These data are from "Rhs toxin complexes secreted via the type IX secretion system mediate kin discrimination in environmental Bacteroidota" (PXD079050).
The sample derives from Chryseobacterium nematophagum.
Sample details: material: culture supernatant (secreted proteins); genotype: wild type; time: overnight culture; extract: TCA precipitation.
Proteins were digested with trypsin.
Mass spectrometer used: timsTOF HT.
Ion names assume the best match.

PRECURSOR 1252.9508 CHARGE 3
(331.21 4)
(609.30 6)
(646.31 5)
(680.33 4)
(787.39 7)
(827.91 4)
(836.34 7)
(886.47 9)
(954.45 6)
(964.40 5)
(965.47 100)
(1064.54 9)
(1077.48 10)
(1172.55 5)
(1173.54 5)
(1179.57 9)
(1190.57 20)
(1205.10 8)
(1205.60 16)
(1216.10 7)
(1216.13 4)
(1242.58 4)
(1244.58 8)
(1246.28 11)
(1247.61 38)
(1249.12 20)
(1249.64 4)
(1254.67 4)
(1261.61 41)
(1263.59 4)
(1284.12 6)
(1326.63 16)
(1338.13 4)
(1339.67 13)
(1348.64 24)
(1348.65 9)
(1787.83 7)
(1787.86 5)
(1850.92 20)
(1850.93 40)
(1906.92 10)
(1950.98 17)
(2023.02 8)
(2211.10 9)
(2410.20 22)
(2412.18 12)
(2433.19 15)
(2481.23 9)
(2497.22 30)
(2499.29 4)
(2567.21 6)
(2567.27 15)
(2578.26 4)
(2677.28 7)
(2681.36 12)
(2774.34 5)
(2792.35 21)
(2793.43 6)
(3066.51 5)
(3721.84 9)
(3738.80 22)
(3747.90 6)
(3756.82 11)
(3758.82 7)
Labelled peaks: 331.21 is y3 | 609.30 is y5 | 680.33 is y6 | 827.91 is y15(2+) | 836.34 is b8 | 964.40 is b9 | 965.47 is y9 | 1064.54 is y10 | 1077.48 is b10 | 1172.55 is b11-H2O | 1173.54 is b11-NH3 | 1179.57 is y11 | 1190.57 is b11 | 1205.10 is y23(2+) | 1205.60 is y23(2+)+i | 1244.58 is b12-NH3 | 1261.61 is b12 | 1284.12 is y25(2+) | 1326.63 is y12 | 1348.64 is b13 | 1787.83 is b18-H2O | 1850.93 is y17 | 1906.92 is b19 | 2023.02 is y19 | 2211.10 is y21 | 2567.27 is y25 | 2578.26 is b25 | 2774.34 is b27-H2O | 2792.35 is b27 | 2793.43 is y27 | 3756.82 is precursor
Top hit: NGTFEASEQILASPTSTATPVTNLFDVPSTAYN[Deamidated]GVR (prob. 90%)
Calculated mass: 3755.8166 Da
Error: +3.7 ppm
Cleavages seen: 17 of 35
Neutral mass: 3755.831 Da